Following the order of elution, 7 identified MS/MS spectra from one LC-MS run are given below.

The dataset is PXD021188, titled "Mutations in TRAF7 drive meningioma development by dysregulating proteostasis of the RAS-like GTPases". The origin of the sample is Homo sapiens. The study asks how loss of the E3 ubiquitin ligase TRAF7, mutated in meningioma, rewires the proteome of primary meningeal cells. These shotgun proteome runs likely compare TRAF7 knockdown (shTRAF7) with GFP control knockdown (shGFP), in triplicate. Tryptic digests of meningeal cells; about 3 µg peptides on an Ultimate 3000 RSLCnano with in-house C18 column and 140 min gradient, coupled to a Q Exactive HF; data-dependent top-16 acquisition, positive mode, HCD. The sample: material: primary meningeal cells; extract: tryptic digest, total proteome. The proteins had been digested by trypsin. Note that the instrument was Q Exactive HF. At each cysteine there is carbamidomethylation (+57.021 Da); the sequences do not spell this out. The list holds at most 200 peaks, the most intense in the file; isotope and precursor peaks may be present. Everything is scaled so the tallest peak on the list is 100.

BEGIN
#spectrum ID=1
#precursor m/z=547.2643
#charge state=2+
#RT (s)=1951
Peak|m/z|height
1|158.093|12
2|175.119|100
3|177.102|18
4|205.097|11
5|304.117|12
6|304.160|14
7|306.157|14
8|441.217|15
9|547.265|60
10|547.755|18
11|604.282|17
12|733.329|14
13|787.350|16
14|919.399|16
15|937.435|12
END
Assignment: GFREYHER - 99%
Precursor error: +3.6 ppm
Bond coverage: 6 of 7
From protein: Histone acetyltransferase type B catalytic subunit (HAT1, O14929)
Protein positions: 170-177
Interpreted peaks:
158.093 y1-NH3
175.119 y1
177.102 a2
205.097 b2
304.160 y2
441.217 y3
547.265 precursor++
604.282 y4
733.329 y5
919.399 b7

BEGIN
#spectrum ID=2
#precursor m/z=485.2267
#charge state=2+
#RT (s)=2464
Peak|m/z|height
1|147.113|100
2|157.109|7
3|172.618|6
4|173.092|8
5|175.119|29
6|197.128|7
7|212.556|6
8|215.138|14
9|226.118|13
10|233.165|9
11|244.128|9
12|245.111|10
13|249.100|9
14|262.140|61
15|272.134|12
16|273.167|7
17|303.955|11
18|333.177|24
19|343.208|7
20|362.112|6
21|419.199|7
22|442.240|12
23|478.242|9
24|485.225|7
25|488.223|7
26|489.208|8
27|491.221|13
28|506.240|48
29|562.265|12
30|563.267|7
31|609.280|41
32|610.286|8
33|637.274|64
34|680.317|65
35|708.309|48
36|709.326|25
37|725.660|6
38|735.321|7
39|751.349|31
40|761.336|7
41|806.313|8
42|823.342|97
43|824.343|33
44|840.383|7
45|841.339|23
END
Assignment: RDFSMADK - 99%
Precursor error: +0.3 ppm
Bond coverage: 6 of 7
From protein: Coatomer subunit beta' (COPB2, P35606)
Protein positions: 601-608
Interpreted peaks:
147.113 y1
244.128 y2-H2O
245.111 y2-NH3
262.140 y2
272.134 b2
333.177 y3
419.199 b3
478.242 a4
485.225 precursor++
488.223 b4-H2O
489.208 b4-NH3
506.240 b4
609.280 a5
610.286 a5 isotope
637.274 b5
680.317 y6-H2O
708.309 b6
806.313 b7-NH3
823.342 b7
824.343 b7 isotope

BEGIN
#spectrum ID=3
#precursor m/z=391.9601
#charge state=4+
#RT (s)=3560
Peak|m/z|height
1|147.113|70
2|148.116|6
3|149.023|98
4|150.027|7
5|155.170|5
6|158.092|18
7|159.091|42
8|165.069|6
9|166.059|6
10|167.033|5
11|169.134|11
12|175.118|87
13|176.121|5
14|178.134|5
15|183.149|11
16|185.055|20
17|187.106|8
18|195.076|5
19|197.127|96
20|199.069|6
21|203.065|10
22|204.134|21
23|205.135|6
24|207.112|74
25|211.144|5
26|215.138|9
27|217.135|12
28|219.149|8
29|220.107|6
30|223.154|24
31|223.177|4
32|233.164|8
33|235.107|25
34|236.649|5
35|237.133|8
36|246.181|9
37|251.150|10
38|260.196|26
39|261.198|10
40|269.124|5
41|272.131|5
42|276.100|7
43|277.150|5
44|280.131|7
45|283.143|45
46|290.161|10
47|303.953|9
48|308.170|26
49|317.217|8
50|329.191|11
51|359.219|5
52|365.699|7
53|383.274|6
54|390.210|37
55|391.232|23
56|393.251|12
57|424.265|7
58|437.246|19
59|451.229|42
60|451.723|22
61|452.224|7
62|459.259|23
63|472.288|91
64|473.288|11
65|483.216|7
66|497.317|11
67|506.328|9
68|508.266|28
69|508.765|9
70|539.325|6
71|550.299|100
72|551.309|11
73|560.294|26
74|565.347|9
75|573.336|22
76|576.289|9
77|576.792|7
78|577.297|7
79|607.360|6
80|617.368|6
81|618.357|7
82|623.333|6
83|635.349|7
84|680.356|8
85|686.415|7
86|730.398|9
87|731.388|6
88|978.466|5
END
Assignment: EIAVHIGDRDNAVR - 90%
Precursor error: -0.3 ppm
Bond coverage: 4 of 13
From protein: Cytoskeleton-associated protein 5 (CKAP5, Q14008)
Protein positions: 1370-1383
Interpreted peaks:
158.092 y1-NH3
175.118 y1
176.121 y1 isotope
215.138 a2
308.170 int(AVH)
365.699 y6++
451.723 y8++
452.224 y8++ isotope
508.266 y9++
508.765 y9++ isotope
550.299 b5
730.398 y6

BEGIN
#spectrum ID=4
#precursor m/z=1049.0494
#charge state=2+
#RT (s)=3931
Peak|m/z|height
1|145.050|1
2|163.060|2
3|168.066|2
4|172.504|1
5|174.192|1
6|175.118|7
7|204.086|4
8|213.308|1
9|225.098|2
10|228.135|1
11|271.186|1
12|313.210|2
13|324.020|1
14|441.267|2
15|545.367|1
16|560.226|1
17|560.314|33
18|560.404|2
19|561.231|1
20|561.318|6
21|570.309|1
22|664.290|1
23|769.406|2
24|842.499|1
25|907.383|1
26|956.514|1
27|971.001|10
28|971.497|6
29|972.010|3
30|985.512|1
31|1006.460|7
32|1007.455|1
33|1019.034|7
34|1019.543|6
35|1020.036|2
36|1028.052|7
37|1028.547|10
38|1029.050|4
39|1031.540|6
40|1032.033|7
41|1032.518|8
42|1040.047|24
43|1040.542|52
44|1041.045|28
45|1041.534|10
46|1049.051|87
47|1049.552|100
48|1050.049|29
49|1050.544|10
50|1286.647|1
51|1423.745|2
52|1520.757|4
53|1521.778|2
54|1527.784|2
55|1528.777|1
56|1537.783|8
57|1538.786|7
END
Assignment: RRQEQIQAMPLADSQAVR - 90%
Precursor error: -3.2 ppm
Bond coverage: 8 of 17
From protein: Plectin (PLEC, Q15149)
Protein positions: 1365-1382
Interpreted peaks:
175.118 y1
313.210 b2
441.267 b3
560.314 y5
561.318 y5 isotope
570.309 b4
956.514 y9
971.001 y17++
971.497 y17++ isotope
1040.047 precursor-H2O++
1040.542 precursor-NH3++
1041.045 precursor-NH3++ isotope
1049.051 precursor++
1049.552 precursor++ isotope
1050.049 precursor++ 2nd isotope
1050.544 precursor++ 3rd isotope
1286.647 y12
1520.757 b13-NH3
1527.784 y14
1528.777 y14 isotope
1537.783 b13
1538.786 b13 isotope

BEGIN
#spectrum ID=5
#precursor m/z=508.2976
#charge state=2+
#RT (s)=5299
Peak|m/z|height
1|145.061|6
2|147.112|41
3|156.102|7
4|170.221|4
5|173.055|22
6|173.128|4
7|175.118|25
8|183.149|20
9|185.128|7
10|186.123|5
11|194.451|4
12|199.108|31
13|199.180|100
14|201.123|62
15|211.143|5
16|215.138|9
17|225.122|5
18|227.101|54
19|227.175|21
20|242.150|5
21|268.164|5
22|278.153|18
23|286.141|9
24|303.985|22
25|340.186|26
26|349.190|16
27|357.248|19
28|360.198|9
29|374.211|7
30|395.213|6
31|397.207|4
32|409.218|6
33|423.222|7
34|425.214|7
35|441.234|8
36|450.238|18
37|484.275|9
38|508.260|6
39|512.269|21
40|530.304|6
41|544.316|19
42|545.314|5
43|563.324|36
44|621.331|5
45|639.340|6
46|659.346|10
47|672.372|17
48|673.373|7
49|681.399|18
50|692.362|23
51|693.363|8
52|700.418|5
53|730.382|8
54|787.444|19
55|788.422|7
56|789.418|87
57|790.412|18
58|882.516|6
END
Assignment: IIPEITAMK - 99%
Precursor error: +2.3 ppm
Bond coverage: 7 of 8
From protein: DNA topoisomerase 2-beta (TOP2B, Q02880)
Protein positions: 1242-1250
Interpreted peaks:
147.112 y1
199.180 a2
227.175 b2
278.153 y2
340.186 int(IPE)
349.190 y3
395.213 y7++
441.234 int(PEIT)
450.238 y4
512.269 int(PEITA)
563.324 y5
692.362 y6
693.363 y6 isotope
789.418 y7

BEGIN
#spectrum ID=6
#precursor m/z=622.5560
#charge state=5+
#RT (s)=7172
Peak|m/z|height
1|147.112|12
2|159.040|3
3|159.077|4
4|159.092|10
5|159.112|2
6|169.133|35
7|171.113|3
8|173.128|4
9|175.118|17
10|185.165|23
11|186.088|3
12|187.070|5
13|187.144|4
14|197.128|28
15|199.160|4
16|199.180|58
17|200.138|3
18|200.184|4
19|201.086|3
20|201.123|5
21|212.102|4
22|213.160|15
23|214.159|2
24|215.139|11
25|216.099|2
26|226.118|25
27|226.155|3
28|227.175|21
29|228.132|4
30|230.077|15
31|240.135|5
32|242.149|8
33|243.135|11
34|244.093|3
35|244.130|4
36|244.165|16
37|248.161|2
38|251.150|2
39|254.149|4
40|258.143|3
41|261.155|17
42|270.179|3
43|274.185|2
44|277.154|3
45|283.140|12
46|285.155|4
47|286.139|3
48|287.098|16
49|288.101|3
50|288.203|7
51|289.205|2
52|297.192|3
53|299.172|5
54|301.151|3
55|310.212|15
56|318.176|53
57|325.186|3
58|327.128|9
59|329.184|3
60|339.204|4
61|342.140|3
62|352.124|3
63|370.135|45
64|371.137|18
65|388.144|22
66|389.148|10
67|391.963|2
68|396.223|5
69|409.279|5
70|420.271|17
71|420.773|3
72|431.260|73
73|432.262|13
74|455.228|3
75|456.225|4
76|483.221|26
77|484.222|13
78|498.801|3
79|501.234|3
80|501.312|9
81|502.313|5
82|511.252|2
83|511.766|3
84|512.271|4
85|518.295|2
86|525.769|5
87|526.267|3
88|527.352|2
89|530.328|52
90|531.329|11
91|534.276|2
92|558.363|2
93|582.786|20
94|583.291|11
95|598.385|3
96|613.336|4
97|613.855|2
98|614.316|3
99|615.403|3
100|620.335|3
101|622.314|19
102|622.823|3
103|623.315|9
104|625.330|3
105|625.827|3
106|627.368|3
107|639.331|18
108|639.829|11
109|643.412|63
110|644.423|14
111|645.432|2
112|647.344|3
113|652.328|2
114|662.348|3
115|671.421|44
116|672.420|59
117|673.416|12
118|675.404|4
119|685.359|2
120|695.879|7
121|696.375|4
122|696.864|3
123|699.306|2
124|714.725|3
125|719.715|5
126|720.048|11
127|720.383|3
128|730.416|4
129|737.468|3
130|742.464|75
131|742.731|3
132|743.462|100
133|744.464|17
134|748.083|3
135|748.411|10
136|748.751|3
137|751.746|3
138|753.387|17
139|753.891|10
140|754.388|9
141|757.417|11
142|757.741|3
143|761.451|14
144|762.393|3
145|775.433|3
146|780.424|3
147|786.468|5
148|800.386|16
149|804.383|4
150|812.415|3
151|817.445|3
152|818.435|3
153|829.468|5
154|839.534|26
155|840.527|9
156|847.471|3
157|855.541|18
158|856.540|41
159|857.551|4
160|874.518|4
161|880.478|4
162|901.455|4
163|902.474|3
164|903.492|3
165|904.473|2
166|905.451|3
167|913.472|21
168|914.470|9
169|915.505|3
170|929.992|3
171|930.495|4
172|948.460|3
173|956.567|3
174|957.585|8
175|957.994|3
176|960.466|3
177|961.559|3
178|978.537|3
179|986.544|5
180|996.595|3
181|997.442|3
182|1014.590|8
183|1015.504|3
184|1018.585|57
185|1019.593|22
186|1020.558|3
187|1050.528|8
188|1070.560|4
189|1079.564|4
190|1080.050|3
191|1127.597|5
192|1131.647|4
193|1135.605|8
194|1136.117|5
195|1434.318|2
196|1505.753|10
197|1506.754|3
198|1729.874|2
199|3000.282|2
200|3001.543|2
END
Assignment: IEASRNELHNLLDKPQLQGIPVLVLGNK - 99%
Precursor error: -0.6 ppm
Bond coverage: 17 of 27
From protein: ADP-ribosylation factor-like protein 8B (ARL8B, Q9NVJ2)
Protein positions: 104-131
Interpreted peaks:
147.112 y1
215.139 a2
243.135 b2
244.130 y2-NH3
261.155 y2
270.179 int(VLG)
285.155 int(LGN)
299.172 int(LQG)
301.151 y3-NH3
310.212 int(IPV)
318.176 y3
339.204 int(PQL)
396.223 int(QGIP)
409.279 int(PVLV)
420.271 y8++
420.773 y8++ isotope
431.260 y4
432.262 y4 isotope
525.769 b9++
526.267 b9++ isotope
530.328 y5
531.329 y5 isotope
582.786 b10++
583.291 b10++ isotope
620.335 b16+++
639.331 b11++
639.829 b11++ isotope
643.412 y6
695.879 b12++
696.375 b12++ isotope
719.715 b19+++
720.048 b19+++ isotope
720.383 b19+++ 2nd isotope
753.387 b13++
753.891 b13++ isotope
754.388 b13++ 2nd isotope
757.417 b20+++
800.386 b7
839.534 y8
913.472 b8
914.470 b8 isotope
929.992 b16++
930.495 b16++ isotope
1050.528 b9
1070.560 b19-NH3++
1135.605 b20++
1505.753 b13
1506.754 b13 isotope

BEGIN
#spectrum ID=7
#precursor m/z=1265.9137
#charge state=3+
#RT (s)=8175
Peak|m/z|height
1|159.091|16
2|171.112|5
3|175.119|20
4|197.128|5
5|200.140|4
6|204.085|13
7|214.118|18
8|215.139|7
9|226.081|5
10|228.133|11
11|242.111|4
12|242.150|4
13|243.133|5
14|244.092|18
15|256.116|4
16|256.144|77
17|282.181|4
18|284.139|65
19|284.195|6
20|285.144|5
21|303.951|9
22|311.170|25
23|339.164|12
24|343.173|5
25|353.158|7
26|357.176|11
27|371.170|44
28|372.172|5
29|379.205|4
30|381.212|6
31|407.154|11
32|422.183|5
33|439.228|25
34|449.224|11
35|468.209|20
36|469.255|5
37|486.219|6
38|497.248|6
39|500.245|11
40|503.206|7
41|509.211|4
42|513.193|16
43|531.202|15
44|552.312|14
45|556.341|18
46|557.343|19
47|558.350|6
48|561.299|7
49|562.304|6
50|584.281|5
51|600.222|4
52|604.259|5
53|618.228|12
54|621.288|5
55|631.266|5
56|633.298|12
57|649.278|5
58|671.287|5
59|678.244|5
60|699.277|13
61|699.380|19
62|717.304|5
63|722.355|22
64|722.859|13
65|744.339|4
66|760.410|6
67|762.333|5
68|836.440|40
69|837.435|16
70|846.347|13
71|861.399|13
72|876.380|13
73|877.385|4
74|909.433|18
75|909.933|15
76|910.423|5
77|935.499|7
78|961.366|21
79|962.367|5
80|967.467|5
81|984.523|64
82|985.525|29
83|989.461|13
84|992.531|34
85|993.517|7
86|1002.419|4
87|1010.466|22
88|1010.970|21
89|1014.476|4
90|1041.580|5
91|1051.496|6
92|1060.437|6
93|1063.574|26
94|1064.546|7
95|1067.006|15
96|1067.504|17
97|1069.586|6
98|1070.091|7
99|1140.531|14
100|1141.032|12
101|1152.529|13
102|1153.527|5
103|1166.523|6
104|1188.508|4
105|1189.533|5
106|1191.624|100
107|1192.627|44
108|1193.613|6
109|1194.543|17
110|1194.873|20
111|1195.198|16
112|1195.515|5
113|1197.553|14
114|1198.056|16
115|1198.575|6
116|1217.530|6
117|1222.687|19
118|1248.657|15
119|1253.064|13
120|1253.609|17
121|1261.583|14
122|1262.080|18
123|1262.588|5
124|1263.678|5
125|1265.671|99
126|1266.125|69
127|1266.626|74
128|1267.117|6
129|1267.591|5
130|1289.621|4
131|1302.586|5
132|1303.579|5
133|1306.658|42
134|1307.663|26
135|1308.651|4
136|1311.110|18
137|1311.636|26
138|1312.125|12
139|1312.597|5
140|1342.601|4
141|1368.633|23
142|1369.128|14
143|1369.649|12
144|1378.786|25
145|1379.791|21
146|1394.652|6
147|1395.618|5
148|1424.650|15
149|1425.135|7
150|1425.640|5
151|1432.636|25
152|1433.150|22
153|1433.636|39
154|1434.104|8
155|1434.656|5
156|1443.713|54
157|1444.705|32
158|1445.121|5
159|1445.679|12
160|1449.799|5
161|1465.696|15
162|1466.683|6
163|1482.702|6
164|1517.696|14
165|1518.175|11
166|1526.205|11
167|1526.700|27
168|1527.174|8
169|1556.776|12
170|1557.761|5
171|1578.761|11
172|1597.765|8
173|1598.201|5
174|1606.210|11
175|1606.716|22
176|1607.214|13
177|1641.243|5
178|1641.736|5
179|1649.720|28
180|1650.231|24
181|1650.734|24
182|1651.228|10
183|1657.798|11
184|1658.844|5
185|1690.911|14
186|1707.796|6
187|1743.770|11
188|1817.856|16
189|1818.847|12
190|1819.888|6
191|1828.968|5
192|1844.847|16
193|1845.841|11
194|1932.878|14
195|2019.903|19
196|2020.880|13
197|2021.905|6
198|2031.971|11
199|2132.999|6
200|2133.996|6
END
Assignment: ELNEYLEQFVGDQEAWHELAELYINEHDYAK - 90%
Precursor error: -4.8 ppm
Bond coverage: 17 of 30
From protein: ER membrane protein complex subunit 2 (EMC2, Q15006)
Protein positions: 143-173
Interpreted peaks:
159.091 imm. W
200.140 y2-H2O
215.139 a2
243.133 b2
339.164 b3-H2O
357.176 b3
381.212 y3
468.209 b4-H2O
486.219 b4
621.288 a5
631.266 b5-H2O
633.298 y5
649.278 b5
744.339 b6-H2O
762.333 y6
876.380 y7
877.385 y7 isotope
989.461 y8
1002.419 b8-NH3
1051.496 y17++
1152.529 y9
1153.527 y9 isotope
1166.523 b9
1394.652 y11
1395.618 b23-NH3++
1465.696 y12
1517.696 b25++
1578.761 y13
1707.796 y14
1844.847 y15
1845.841 y15 isotope